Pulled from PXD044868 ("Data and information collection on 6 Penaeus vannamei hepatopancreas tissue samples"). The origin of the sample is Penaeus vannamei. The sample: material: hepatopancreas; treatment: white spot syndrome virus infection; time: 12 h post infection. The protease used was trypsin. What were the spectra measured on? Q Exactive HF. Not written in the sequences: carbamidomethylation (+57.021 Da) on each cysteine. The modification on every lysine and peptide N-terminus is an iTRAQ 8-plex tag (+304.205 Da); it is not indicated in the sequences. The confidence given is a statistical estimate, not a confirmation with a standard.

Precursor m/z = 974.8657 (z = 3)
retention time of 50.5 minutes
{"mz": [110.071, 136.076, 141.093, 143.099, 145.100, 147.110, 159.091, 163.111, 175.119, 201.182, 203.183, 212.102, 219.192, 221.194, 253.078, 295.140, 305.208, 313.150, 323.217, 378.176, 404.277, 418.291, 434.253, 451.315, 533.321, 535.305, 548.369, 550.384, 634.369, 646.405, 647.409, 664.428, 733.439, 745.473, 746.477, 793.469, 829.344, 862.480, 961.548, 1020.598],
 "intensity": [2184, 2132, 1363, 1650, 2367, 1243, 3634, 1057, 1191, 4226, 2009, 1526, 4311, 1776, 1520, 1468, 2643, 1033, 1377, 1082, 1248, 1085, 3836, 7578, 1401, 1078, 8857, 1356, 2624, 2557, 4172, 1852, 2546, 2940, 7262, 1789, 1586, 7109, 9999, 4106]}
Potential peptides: {"ETVVEVPNTTWNDIGGLENVK": "99%"}
Molecular formula: C115[13C]14H208N32[15N]2O42
Matched intensity: 49%
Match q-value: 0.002
Observed mass: 2921.575 Da
Residues whose order the peaks leave open: P7-I14, G15-L17
Labelled peaks:
ion	m/z
immonium W	159.091
internal-PN	212.102
internal-PNT-H2O	295.140
internal-PNT	313.150
b1	434.253
y1	451.315
b2	535.305
y2	550.384
b3	634.369
y3-NH3	647.409
y3	664.428
b4	733.439
y4	793.469
b5	862.480
b6	961.548
y7	1020.598